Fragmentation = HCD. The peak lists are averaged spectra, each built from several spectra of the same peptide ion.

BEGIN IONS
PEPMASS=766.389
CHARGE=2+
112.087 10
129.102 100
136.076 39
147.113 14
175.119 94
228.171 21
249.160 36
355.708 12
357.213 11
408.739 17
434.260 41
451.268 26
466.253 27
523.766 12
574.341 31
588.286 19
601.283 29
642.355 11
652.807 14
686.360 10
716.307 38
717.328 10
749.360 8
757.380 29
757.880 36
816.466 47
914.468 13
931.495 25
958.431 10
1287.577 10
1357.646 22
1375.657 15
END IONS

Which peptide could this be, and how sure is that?
1) VKEEDDIEAATRR, 99%

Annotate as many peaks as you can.
y1 = 175.119, y7 = 816.466, b6 = 716.307, p-NH3++ = 757.880, y5 = 574.341, b5 = 601.283, p-H2O++ = 757.380, y8++ = 466.253, y8 = 931.495, b12 = 1357.646, b2 = 228.171, y10++ = 588.286, y7++ = 408.739, y11++ = 652.807, y8-NH3 = 914.468, y9++ = 523.766, b3 = 357.213, y6-NH3 = 686.360, b8 = 958.431, y11-NH3 = 1287.577, immonium R-NH3 = 112.087

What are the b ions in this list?
b2, b3, b5, b6, b8 and b12.